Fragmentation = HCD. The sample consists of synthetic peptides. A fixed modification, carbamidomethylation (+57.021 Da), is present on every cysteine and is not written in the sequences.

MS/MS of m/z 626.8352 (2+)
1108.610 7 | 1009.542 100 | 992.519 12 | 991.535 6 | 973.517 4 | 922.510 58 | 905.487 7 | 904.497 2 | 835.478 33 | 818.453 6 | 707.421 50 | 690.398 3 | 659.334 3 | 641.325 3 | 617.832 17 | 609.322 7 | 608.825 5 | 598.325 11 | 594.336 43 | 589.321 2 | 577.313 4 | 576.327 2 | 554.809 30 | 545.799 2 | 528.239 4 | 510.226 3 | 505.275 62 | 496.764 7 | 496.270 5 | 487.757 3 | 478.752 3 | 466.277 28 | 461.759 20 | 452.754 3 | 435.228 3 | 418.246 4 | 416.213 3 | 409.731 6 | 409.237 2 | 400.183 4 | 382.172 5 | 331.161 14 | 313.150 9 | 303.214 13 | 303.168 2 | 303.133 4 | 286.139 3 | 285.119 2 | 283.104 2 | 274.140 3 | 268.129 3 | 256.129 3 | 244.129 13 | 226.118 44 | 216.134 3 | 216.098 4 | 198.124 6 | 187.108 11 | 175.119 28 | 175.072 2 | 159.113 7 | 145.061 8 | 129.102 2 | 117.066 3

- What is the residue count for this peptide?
  The peptide is 11 residues long.

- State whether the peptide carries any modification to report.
  Negative.

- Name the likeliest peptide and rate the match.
  GSVSSQLQYKR
Probability correct: 0.99

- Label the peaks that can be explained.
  {"a2": 117.066, "b2": 145.061, "int SV-CO": 159.113, "int SS": 175.072, "y1": 175.119, "int SV": 187.108, "int SQ": 216.098, "a3": 216.134, "b3-H2O": 226.118, "b3": 244.129, "int SVS-H2O": 256.129, "int SVS": 274.140, "a4": 303.168, "y2": 303.214, "b4-H2O": 313.150, "b4": 331.161, "b5-H2O": 400.183, "y6-NH3++": 409.731, "int SSQL": 416.213, "y6++": 418.246, "y7-H2O++": 452.754, "y7++": 461.759, "y3": 466.277, "y8-H2O++": 496.270, "y8-NH3++": 496.764, "y8++": 505.275, "b6-H2O": 528.239, "y9-H2O++": 545.799, "y9++": 554.809, "y4-H2O": 576.327, "y4-NH3": 577.313, "y10-H2O++": 589.321, "y4": 594.336, "y10++": 598.325, "precursor-H2O++": 617.832, "b7-H2O": 641.325, "b7": 659.334, "y5-NH3": 690.398, "y5": 707.421, "y6-NH3": 818.453, "y6": 835.478, "y7-H2O": 904.497, "y7-NH3": 905.487, "y7": 922.510, "y8-H2O": 991.535, "y8-NH3": 992.519, "y8": 1009.542, "y9": 1108.610}

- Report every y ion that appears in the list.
  y1, y2, y3, y4, y5, y6, y7, y8, y9 and y10.

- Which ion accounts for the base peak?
  m/z 1009.542 is y8: the last 8 residues (SSQLQYKR), charge 1+.

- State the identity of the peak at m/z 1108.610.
  At m/z 1108.610: y9, corresponding to the last 9 residues (VSSQLQYKR), charge 1+.